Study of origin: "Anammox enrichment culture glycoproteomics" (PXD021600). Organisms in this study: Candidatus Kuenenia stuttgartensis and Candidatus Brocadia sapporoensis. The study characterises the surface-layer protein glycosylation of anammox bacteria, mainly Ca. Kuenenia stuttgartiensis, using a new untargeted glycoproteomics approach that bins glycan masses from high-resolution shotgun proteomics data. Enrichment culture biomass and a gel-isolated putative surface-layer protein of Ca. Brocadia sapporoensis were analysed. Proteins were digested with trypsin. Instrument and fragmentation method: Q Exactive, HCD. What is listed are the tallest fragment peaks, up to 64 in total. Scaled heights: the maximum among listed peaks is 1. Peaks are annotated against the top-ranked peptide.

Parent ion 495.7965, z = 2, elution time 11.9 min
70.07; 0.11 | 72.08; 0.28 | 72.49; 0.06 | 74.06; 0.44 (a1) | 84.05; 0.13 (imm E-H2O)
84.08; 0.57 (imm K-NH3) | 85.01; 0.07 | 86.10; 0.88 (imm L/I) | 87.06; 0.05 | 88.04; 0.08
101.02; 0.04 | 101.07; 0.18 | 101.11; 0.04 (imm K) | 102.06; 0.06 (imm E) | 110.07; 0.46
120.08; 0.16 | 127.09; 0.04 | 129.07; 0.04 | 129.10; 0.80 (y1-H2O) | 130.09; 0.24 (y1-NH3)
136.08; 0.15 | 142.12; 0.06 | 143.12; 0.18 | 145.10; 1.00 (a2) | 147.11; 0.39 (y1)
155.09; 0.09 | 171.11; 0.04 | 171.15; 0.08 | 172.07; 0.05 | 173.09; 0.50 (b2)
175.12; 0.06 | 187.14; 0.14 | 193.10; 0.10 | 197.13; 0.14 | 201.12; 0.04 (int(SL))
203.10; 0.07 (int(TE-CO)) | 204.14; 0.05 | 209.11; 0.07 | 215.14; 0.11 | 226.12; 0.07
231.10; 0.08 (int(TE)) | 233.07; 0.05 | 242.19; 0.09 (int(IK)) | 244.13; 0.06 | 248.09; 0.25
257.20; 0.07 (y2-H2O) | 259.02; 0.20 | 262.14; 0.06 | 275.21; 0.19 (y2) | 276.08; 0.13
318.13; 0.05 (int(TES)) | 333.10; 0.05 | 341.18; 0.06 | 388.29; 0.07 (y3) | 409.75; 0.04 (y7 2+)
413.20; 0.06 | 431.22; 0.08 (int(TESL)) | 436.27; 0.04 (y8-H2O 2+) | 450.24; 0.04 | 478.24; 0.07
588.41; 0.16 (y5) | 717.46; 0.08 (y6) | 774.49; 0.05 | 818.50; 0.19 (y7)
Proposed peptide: TATESLIKK (very strong, 99%)
Mods: none; Formula: C43H79N11O15; Error: +2.8 ppm; Intensity explained: 61%; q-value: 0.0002; Protein match: Protein GrpE (Hsp70, Q1Q6N5); Protein positions: 114-122; Protein's organism: Kuenenia stuttgartiensis; Measured neutral mass: 989.578 Da; Residues whose order the peaks leave open: T1-A2, S5-L6